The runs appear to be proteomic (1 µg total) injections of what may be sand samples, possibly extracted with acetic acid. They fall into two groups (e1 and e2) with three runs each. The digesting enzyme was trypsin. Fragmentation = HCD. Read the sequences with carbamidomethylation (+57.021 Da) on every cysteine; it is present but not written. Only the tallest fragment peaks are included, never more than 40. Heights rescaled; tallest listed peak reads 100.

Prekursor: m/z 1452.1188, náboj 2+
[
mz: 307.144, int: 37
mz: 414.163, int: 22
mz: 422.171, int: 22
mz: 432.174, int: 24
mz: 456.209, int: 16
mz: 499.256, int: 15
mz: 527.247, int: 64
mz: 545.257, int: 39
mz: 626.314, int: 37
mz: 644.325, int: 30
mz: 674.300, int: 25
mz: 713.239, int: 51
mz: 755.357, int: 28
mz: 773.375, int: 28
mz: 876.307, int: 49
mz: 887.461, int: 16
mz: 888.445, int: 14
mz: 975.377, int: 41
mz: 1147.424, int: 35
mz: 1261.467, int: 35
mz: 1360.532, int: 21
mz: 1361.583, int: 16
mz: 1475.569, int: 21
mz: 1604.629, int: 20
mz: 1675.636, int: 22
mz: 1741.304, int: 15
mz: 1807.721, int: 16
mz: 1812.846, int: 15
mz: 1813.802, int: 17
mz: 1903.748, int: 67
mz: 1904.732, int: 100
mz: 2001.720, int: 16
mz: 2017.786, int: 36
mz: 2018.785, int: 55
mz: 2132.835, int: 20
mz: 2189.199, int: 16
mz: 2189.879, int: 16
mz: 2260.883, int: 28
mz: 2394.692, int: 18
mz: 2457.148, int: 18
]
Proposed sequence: GSDATLVEINPMAEDVNGDVYCMDCK
Estimated probability: 0.99
Precursor mass error: +3.5 ppm; Matched intensity: 68%; Bond coverage: 18 of 25; Measured neutral mass: 2902.223 Da; Stretches of unproven order: G1-T5, P11-M12, C22-M23, C25-K26
Fragment matches: y2 at 307.14, b5-H2O at 414.16, y3 at 422.17, b5 at 432.17, b6-H2O at 527.25, b6 at 545.26, b7-H2O at 626.31, b7 at 644.33, y5 at 713.24, b8-H2O at 755.36, b8 at 773.38, y6 at 876.31, y7 at 975.38, y9 at 1147.42, y10 at 1261.47, y11 at 1360.53, y12 at 1475.57, y13 at 1604.63, y14 at 1675.64, b18 at 1813.80, y16 at 1903.75, y17 at 2017.79, y17 M+1 at 2018.79